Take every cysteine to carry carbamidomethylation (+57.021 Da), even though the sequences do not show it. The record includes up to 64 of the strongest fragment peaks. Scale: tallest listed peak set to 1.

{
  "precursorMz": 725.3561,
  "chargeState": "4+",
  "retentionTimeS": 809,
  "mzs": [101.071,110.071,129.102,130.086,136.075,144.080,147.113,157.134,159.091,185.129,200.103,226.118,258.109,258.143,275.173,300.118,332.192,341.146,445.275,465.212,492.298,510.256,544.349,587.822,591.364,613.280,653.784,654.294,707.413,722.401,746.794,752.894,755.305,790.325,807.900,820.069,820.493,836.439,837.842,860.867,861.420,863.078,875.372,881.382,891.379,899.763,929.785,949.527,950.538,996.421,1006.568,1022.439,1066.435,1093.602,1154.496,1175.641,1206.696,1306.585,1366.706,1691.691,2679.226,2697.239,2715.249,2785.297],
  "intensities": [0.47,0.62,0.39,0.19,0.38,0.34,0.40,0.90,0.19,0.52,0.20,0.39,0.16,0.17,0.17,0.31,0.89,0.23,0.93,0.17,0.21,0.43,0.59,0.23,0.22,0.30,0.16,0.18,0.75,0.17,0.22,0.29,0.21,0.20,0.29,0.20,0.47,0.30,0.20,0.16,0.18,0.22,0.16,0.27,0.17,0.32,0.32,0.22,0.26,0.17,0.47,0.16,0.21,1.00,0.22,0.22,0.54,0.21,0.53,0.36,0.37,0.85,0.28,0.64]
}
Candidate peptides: {"IAQESNDHVCLQHCLSWLYVLGQK": "99%"}
Modifications: only the fixed ones | Precursor mass error: +0.0 ppm | Share of listed intensity explained: 58% | Observed mass: 2897.395 Da | Order not fixed by the main ion series: Q3-C10, L11-H13
Peak identities:
101.07	imm Q
110.07	imm H
129.10	y1-H2O
130.09	y1-NH3
136.08	imm Y
147.11	y1
157.13	a2
159.09	imm W
185.13	b2
200.10	internal AQ
258.11	internal QE
258.14	y2-NH3
275.17	y2
332.19	y3
445.28	y4
544.35	y5
707.41	y6
807.90	y13-NH3²⁺
820.49	y7
1006.57	y8
1093.60	y9
1154.50	b10
1206.70	y10
1366.71	y11
2697.24	y22-NH3
2785.30	y23

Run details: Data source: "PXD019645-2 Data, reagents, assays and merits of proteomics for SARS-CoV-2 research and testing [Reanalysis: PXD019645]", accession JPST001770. The enzyme used for digestion was trypsin. Instrument for these spectra: Orbitrap Fusion Lumos.